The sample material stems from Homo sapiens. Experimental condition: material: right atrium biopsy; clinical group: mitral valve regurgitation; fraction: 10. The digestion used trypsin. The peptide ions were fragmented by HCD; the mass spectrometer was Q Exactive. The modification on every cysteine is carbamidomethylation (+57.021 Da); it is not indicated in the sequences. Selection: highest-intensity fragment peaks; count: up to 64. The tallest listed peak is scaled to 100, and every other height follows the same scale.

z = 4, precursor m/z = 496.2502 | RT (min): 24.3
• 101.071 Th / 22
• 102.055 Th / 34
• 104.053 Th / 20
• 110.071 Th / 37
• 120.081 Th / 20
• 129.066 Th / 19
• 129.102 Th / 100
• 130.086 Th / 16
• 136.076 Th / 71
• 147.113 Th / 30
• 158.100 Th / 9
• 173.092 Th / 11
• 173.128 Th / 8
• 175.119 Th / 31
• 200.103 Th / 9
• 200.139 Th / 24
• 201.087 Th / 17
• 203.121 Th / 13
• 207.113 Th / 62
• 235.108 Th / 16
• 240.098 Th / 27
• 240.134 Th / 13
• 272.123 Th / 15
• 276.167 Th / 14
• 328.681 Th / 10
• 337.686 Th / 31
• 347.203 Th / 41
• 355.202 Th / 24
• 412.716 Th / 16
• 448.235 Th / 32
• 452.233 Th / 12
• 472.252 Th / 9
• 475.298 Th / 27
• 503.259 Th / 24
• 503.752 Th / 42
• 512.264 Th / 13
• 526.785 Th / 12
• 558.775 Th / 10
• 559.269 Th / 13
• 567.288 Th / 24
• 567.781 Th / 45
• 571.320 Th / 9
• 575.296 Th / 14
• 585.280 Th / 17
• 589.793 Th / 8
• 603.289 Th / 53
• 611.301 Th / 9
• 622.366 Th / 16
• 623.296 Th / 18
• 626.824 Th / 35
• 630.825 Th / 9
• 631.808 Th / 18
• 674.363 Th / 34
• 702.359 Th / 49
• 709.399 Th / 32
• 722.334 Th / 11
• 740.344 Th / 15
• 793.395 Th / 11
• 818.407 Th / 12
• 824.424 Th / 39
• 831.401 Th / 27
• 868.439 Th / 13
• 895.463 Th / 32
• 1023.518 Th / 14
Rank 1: MVRESVEQQADSFKATR (near certain, 99%)
PTMs: none
Monoisotopic mass: 1980.9687 Da
Error: +1.5 ppm
Bond coverage: 12 of 16
From protein: Dynamin-like GTPase OPA1, mitochondrial (OPA1, O60313)
Neutral mass: 1980.972 Da
Residues the ladder does not order: M1-S5
Peak identities: 101.071 -> imm Q; 102.055 -> imm E; 104.053 -> imm M; 120.081 -> imm F; 173.092 -> int(AT); 175.119 -> y1+; 200.103 -> int(QA); 200.139 -> int(KA); 203.121 -> a2+; 207.113 -> int(SF-CO); 235.108 -> int(SF); 276.167 -> y2+; 347.203 -> y3+; 355.202 -> y6++; 412.716 -> y7++; 448.235 -> y8++; 472.252 -> int(VRES); 475.298 -> y4+; 503.259 -> y9-H2O++; 503.752 -> y9-NH3++; 512.264 -> y9++; 567.288 -> y10-H2O++; 567.781 -> y10-NH3++; 575.296 -> a5+; 585.280 -> b5-H2O+; 603.289 -> b5+; 622.366 -> y5+; 631.808 -> y11-H2O++; 674.363 -> a6+; 702.359 -> b6+; 709.399 -> y6+; 824.424 -> y7+; 831.401 -> b7+; 895.463 -> y8+; 1023.518 -> y9+